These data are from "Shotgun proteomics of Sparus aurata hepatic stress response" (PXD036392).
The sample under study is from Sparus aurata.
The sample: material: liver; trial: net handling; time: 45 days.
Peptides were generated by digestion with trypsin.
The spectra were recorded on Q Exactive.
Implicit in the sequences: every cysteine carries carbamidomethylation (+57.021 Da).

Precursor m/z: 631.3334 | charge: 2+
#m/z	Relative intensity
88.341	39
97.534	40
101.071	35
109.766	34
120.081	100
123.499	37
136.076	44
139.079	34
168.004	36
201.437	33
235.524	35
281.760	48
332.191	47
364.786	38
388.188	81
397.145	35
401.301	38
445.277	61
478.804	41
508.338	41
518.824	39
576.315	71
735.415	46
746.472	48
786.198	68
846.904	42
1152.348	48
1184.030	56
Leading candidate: [Gln->pyro-Glu]-QYIAQVMLNAK (0.90)
Elemental formula: C57H92N14O16S | Matched intensity: 26% | Bonds covered: 4 of 10 | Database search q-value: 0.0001 | Protein match: Serine hydroxymethyltransferase (SHMT2, A0A671VP96) | Observed mass: 1260.652 Da
Annotated peaks: 101.071: Imm-Q, 136.076: Imm-Y, 332.191: y3, 388.188: b3, 445.277: y4, 576.315: y5